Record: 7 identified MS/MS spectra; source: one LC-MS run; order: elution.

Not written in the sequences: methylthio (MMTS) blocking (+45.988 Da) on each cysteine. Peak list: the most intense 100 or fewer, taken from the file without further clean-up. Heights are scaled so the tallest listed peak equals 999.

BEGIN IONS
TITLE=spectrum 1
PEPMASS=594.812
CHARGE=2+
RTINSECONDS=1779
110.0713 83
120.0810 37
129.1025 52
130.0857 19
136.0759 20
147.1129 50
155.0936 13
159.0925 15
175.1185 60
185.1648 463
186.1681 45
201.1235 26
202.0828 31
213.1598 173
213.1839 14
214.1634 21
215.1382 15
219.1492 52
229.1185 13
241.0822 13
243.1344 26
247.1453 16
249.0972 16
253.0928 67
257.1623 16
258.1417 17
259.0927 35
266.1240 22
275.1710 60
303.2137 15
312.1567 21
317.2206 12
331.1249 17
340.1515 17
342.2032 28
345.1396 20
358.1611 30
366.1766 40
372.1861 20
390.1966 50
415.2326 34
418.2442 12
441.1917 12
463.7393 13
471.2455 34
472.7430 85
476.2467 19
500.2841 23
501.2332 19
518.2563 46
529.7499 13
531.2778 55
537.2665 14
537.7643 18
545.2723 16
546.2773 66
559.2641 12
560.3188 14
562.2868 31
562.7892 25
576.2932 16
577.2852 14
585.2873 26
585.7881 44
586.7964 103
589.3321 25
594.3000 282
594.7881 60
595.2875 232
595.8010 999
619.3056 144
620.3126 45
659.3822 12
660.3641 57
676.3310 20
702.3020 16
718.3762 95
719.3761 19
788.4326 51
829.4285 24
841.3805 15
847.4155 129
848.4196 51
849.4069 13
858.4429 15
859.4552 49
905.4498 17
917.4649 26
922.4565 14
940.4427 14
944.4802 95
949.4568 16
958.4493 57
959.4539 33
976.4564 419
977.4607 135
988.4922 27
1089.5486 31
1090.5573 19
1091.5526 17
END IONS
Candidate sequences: {"VIEEVTQDQK": "near certain, 99%"}
Modified residues: none
Molecular formula: C50H85N13O20
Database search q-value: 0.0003
Precursor neutral mass: 1187.609 Da
Assigned peaks:
147.11  y1
275.17  y2
390.20  y3
518.26  y4
619.31  y5
718.38  y6
847.42  y7
976.46  y8
1089.55  y9
545.27  y9++
213.16  b2
342.20  b3
471.25  b4
129.10  y1-H2O
130.09  y1-NH3
257.16  y2-H2O
258.14  y2-NH3
372.19  y3-H2O
501.23  y4-NH3
958.45  y8-H2O
185.16  a2
201.12  VT internal
215.14  IE-CO internal
229.12  EV internal
241.08  EE-H2O internal
243.13  IE internal
259.09  EE internal
340.15  EEV-H2O internal
345.14  TQD internal
358.16  EEV internal
186.17  a2 iso1
214.16  b2 iso1
620.31  y5 iso1
719.38  y6 iso1
848.42  y7 iso1
959.45  y8-H2O iso1
977.46  y8 iso1
1090.56  y9 iso1
1091.55  y9 iso2

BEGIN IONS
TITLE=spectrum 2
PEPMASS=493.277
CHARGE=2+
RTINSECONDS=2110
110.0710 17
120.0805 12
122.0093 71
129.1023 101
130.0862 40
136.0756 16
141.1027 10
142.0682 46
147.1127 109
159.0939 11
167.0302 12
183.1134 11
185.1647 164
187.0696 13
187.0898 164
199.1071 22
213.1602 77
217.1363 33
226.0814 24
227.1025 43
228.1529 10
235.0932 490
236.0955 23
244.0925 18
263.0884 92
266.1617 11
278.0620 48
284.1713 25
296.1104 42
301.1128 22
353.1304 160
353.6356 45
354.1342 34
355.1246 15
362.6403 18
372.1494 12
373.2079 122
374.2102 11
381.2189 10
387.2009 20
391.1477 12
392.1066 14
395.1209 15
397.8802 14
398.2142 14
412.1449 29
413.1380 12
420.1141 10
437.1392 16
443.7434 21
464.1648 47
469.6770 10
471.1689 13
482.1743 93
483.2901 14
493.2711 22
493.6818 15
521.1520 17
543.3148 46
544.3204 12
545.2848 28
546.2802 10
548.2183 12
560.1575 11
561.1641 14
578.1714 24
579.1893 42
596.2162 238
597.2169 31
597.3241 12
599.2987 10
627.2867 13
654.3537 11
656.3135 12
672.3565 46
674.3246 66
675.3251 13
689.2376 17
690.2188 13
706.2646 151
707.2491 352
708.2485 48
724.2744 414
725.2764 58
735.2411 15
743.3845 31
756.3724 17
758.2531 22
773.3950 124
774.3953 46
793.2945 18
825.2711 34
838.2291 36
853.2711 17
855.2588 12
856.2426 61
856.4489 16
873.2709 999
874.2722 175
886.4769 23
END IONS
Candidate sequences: {"VLVEFNHK": "very likely, 90%"}
Modified residues: none
Molecular formula: C46H72N12O12
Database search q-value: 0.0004
Precursor neutral mass: 984.539 Da
Assigned peaks:
147.11  y1
284.17  y2
398.21  y3
545.28  y4
674.32  y5
773.40  y6
387.20  y6++
886.48  y7
443.74  y7++
213.16  b2
129.10  y1-H2O
130.09  y1-NH3
266.16  y2-H2O
656.31  y5-H2O
756.37  y6-NH3
185.16  a2
110.07  Imm-H
120.08  Imm-F
675.33  y5 iso1
774.40  y6 iso1
Apparently also in the isolation window: LCQNEGCK [z=2] - b2 263.09, y2 296.11, y3 353.13, b3 391.15, y4 482.17, y5 596.22, y6 724.27, y7 873.27

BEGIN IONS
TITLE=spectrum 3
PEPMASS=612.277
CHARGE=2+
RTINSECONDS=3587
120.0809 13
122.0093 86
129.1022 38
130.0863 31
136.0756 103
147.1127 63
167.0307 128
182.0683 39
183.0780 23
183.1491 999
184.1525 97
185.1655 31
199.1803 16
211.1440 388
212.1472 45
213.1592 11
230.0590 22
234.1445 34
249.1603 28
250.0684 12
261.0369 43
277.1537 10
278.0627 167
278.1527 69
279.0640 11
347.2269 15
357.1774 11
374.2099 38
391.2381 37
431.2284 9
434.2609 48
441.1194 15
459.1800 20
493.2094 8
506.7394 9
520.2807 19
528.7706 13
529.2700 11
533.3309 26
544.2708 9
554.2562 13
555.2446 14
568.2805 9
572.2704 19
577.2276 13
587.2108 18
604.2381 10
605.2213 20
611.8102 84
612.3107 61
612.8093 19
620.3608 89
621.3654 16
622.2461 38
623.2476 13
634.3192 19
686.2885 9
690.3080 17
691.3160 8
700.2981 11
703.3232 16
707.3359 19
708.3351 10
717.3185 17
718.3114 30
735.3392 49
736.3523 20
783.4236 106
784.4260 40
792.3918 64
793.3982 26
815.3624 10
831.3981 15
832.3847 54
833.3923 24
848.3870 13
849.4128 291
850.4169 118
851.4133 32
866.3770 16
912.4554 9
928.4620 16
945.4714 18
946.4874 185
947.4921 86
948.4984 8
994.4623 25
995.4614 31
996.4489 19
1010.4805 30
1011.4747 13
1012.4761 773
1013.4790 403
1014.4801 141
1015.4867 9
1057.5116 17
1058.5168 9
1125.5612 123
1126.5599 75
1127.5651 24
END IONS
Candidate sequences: {"CQYYSVSLSK": "near certain, 99%"}
Modified residues: only the fixed ones
Molecular formula: C53H82N12O17S2
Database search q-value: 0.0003
Precursor neutral mass: 1222.539 Da
Assigned peaks:
147.11  y1
234.14  y2
347.23  y3
434.26  y4
533.33  y5
620.36  y6
783.42  y7
946.49  y8
278.06  b2
129.10  y1-H2O
130.09  y1-NH3
1057.51  y9-NH3
528.77  y9-H2O++
261.04  b2-NH3
122.01  a1
250.07  a2
136.08  Imm-Y
279.06  b2 iso1
529.27  y9-H2O++ iso1
621.37  y6 iso1
784.43  y7 iso1
947.49  y8 iso1
948.50  y8 iso2
1058.52  y9-NH3 iso1

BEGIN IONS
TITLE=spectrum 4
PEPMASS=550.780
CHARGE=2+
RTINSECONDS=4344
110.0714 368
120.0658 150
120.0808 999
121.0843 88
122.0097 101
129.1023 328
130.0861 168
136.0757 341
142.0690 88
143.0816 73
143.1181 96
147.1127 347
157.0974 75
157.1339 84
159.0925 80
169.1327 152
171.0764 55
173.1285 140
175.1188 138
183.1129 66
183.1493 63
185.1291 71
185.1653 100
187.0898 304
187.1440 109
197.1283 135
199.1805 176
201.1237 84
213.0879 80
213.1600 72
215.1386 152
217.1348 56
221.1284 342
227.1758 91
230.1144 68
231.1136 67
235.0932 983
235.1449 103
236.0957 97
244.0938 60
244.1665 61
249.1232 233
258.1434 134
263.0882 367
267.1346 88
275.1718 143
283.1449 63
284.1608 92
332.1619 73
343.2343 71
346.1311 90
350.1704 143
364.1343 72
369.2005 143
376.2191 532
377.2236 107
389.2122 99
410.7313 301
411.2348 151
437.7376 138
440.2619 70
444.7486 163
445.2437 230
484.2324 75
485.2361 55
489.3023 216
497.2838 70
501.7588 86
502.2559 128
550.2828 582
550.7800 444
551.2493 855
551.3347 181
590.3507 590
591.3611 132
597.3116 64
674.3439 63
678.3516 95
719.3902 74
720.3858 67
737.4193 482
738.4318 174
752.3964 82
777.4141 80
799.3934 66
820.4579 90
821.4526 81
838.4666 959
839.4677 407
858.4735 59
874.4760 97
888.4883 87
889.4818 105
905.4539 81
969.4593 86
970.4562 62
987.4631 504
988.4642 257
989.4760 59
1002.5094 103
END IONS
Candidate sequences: {"LCTFTITQK": "near certain, 99%"}
Modified residues: only the fixed ones
Molecular formula: C48H81N11O14S2
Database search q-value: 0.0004
Precursor neutral mass: 1099.545 Da
Assigned peaks:
147.11  y1
275.17  y2
376.22  y3
489.30  y4
590.35  y5
737.42  y6
838.47  y7
987.46  y8
263.09  b2
364.13  b3
129.10  y1-H2O
130.09  y1-NH3
258.14  y2-NH3
820.46  y7-H2O
410.73  y7-H2O++
969.46  y8-H2O
235.09  a2
550.78  p++
187.14  TI-CO internal
197.13  TI-H2O internal
215.14  TI internal
221.13  TF-CO internal
230.11  TQ internal
231.11  TF-H2O internal
249.12  TF internal
332.16  TFT-H2O internal
350.17  TFT internal
120.08  Imm-F
121.08  Imm-F iso1
236.10  a2 iso1
377.22  y3 iso1
411.23  y7-H2O++ iso1
839.47  y7 iso1
970.46  y8-H2O iso1
988.46  y8 iso1
989.48  y8 iso2

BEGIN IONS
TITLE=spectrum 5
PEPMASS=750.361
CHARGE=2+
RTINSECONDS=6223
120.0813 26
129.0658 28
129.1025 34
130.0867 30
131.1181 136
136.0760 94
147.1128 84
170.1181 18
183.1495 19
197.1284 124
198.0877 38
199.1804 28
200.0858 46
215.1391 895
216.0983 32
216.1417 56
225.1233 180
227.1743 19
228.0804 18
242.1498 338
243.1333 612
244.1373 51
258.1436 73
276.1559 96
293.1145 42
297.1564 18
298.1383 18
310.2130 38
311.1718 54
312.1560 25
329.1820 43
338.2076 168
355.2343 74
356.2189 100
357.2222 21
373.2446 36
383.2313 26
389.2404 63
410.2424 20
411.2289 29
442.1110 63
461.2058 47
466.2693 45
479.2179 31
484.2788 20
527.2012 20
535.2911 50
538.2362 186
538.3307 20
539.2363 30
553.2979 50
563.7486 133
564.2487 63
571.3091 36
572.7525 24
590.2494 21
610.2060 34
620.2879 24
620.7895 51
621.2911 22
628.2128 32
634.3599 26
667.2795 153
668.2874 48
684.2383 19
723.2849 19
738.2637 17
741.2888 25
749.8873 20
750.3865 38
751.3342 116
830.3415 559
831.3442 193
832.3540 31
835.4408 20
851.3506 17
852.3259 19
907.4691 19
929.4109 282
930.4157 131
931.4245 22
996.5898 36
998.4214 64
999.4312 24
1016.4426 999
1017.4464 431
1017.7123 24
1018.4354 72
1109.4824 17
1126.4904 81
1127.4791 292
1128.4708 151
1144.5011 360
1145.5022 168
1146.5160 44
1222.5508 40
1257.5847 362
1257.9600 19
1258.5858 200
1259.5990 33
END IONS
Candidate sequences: {"EILQSVYECIEK": "near certain, 99%"}
Modified residues: only the fixed ones
Molecular formula: C65H106N14O22S2
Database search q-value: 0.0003
Precursor neutral mass: 1498.707 Da
Assigned peaks:
147.11  y1
276.16  y2
389.24  y3
538.24  y4
667.28  y5
830.34  y6
929.41  y7
1016.44  y8
1144.50  y9
572.75  y9++
1257.58  y10
243.13  b2
356.22  b3
484.28  b4
571.31  b5
129.10  y1-H2O
130.09  y1-NH3
258.14  y2-H2O
1126.49  y9-H2O
1127.48  y9-NH3
563.75  y9-H2O++
620.29  y10-H2O++
620.79  y10-NH3++
225.12  b2-H2O
338.21  b3-H2O
466.27  b4-H2O
553.30  b5-H2O
215.14  a2
198.09  QS-H2O internal
199.18  IL-CO internal
216.10  QS internal
227.17  IL internal
242.15  LQ internal
293.11  YE internal
311.17  LQS-H2O internal
329.18  LQS internal
355.23  ILQ internal
442.11  YEC internal
136.08  Imm-Y
216.14  a2 iso1
244.14  b2 iso1
357.22  b3 iso1
539.24  y4 iso1
564.25  y9-H2O++ iso1
621.29  y10-NH3++ iso1
668.29  y5 iso1
831.34  y6 iso1
832.35  y6 iso2
930.42  y7 iso1
931.42  y7 iso2
1017.45  y8 iso1
1145.50  y9 iso1
1258.59  y10 iso1
1259.60  y10 iso2

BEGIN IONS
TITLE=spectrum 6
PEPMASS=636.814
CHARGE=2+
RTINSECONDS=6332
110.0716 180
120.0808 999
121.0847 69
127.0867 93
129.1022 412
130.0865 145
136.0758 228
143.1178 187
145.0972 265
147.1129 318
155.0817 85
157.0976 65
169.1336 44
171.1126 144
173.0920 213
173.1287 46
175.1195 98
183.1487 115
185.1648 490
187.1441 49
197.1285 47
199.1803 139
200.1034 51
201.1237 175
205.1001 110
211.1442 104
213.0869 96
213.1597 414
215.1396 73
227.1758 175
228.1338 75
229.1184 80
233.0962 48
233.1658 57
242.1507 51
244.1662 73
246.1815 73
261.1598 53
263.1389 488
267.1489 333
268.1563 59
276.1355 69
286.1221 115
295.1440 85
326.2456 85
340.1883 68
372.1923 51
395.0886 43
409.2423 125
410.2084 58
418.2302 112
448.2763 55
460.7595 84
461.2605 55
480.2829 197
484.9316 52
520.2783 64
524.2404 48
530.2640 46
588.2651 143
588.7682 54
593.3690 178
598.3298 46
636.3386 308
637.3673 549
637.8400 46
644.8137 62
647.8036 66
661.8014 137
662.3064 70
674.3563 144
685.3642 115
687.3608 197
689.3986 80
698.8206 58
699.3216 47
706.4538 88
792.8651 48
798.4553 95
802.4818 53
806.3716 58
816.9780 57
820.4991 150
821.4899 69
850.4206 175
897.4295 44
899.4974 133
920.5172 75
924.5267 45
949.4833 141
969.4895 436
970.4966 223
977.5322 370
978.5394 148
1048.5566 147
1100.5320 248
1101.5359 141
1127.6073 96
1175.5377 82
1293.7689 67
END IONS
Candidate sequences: {"ATMCNLLAYVK": "near certain, 99%"}
Modified residues: only the fixed ones
Molecular formula: C55H93N13O15S3
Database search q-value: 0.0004
Precursor neutral mass: 1271.613 Da
Assigned peaks:
147.11  y1
246.18  y2
409.24  y3
480.28  y4
593.37  y5
706.45  y6
820.50  y7
969.49  y8
1100.53  y9
173.09  b2
129.10  y1-H2O
130.09  y1-NH3
155.08  b2-H2O
286.12  b3-H2O
145.10  a2
276.14  a3
395.09  MCN internal
136.08  Imm-Y
970.50  y8 iso1
1101.54  y9 iso1

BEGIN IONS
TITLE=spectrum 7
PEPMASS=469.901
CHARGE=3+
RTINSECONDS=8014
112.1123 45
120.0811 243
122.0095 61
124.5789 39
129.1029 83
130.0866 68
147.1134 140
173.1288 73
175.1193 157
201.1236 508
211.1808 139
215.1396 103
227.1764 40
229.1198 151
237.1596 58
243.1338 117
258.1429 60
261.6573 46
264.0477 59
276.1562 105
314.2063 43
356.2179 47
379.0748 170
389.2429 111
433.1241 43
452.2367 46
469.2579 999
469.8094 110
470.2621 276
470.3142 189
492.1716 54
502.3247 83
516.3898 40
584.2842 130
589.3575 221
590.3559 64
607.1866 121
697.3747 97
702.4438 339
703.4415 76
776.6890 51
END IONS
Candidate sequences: {"DICNDVLSLLEK": "near certain, 99%"}
Modified residues: only the fixed ones
Molecular formula: C59H102N14O21S2
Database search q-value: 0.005
Precursor neutral mass: 1406.681 Da
Assigned peaks:
147.11  y1
276.16  y2
389.24  y3
502.32  y4
589.36  y5
702.44  y6
229.12  b2
607.19  b5
129.10  y1-H2O
130.09  y1-NH3
258.14  y2-H2O
201.12  a2
215.14  LE-CO internal
227.18  LL internal
243.13  LE internal
264.05  CN internal
314.21  LSL internal
356.22  LLE internal
379.07  CND internal
590.36  y5 iso1
703.44  y6 iso1

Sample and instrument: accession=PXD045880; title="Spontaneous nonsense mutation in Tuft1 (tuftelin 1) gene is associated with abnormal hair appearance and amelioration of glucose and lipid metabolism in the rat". In terms of species, the sample is from Rattus norvegicus. Experimental condition: strain: BXH6 recombinant inbred; material: liver; genotype: Tuft1 nonsense mutant. The proteins were cleaved with trypsin. Instrument: Orbitrap Exploris 480 (fragmentation by HCD).